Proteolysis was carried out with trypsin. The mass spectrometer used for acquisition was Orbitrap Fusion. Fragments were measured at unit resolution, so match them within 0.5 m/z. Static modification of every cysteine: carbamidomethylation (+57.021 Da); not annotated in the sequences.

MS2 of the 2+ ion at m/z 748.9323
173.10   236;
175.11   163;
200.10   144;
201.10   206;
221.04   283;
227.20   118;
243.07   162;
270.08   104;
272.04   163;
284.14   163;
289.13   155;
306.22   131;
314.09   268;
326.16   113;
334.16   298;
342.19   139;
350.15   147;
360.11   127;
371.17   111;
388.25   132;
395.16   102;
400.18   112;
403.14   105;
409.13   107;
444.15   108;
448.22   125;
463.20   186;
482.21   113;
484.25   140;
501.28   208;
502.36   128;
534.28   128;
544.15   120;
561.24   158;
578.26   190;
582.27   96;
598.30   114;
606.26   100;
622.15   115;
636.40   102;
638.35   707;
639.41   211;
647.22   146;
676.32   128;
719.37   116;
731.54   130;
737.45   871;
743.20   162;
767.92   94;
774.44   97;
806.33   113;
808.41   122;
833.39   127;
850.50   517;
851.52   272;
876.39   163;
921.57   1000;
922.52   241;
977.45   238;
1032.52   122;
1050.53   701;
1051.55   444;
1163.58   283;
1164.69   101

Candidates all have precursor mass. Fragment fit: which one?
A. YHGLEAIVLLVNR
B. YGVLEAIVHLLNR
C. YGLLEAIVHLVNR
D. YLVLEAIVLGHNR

Best fit: C
Matched b and y ions: 4 for A, 3 for B, 14 for C and 4 for D.

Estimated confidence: secure
Ions assigned: 175.11 = y1; 221.04 = b2; 289.13 = y2; 306.22 = a3; 334.16 = b3; 371.17 = y3-NH3; 388.25 = y3; 484.25 = y4-NH3; 501.28 = y4; 638.35 = y5; 639.41 = y5 isotope; 647.22 = b6; 737.45 = y6; 850.50 = y7; 851.52 = y7 isotope; 921.57 = y8; 922.52 = y8 isotope; 1050.53 = y9; 1051.55 = y9 isotope; 1163.58 = y10; 1164.69 = y10 isotope